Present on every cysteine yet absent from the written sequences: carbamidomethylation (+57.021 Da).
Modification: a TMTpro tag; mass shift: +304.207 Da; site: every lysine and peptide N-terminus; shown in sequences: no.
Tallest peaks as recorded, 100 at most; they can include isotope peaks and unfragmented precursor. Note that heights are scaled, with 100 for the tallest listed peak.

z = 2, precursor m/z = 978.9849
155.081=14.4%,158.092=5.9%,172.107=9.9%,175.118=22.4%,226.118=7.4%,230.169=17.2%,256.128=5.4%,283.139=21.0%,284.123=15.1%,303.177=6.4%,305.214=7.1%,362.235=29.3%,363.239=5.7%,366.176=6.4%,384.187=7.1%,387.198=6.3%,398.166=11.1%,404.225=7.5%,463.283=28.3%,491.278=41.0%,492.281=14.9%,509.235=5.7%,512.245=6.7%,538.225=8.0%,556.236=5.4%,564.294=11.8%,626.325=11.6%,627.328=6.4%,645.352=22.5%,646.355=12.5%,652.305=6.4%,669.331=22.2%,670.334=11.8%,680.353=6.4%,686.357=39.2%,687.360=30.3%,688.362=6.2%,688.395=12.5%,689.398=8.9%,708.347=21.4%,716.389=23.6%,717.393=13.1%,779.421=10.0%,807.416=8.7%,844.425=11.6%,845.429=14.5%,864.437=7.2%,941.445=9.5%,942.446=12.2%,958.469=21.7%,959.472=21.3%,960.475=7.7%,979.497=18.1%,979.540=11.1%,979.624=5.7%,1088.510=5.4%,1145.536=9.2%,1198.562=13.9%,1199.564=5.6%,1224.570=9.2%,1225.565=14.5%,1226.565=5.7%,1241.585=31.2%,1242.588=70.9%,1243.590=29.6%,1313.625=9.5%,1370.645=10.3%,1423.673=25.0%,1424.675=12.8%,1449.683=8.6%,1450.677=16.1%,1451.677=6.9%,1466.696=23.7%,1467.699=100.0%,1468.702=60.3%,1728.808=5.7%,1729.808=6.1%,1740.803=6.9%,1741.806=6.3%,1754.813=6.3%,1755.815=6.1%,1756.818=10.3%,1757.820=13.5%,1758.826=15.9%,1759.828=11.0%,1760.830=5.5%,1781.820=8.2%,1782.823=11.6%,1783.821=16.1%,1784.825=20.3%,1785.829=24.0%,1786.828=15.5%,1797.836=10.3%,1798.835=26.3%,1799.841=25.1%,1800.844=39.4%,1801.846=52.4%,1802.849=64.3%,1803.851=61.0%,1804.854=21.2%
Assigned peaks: {"158.09": "y(1)-NH3", "175.12": "y(1)", "226.12": "int(PGA)", "256.13": "int(GTP)", "283.14": "int(PGQ)", "284.12": "int(EPG)", "303.18": "y(3)", "305.21": "intact tag", "362.24": "b(1)", "363.24": "b(1) isotope", "384.19": "int(TPGQ)", "387.20": "y(4)-NH3", "398.17": "int(PGEN)", "404.23": "y(4)", "463.28": "a(2)", "491.28": "b(2)", "492.28": "b(2) isotope", "509.24": "int(PGAPGE)", "512.25": "int(PGQTGA)", "556.24": "int(PGENGT)", "645.35": "b(4)", "646.36": "b(4) isotope", "669.33": "y(7)-NH3", "670.33": "y(7)-NH3 isotope", "686.36": "y(7)", "687.36": "y(7) isotope", "688.36": "y(7) 2nd isotope", "688.40": "a(5)", "689.40": "a(5) isotope", "716.39": "b(5)", "717.39": "b(5) isotope", "844.43": "y(9)", "941.45": "y(10)-NH3", "958.47": "y(10)", "959.47": "y(10) isotope", "960.48": "y(10) 2nd isotope", "1224.57": "y(13)-NH3", "1241.59": "y(13)", "1466.70": "y(16)"}
Plausible peptides: {"GEPGAPGENGTPGQTGAR": 0.99}
Modified residues: only the fixed ones; Elemental formula: C74[13C]7H130N24[15N]2O30; Theoretical neutral mass: 1955.9622 Da; Matched intensity: 35%; Species: Homo sapiens; Observed mass: 1955.955 Da

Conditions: Source species: Homo sapiens. Conditions of this sample: strain: IMR-90; material: lung fibroblast culture supernatant (secretome); method: TMT multiplexed, Orbitrap Fusion Lumos; extract: tryptic peptides. Enzyme: trypsin.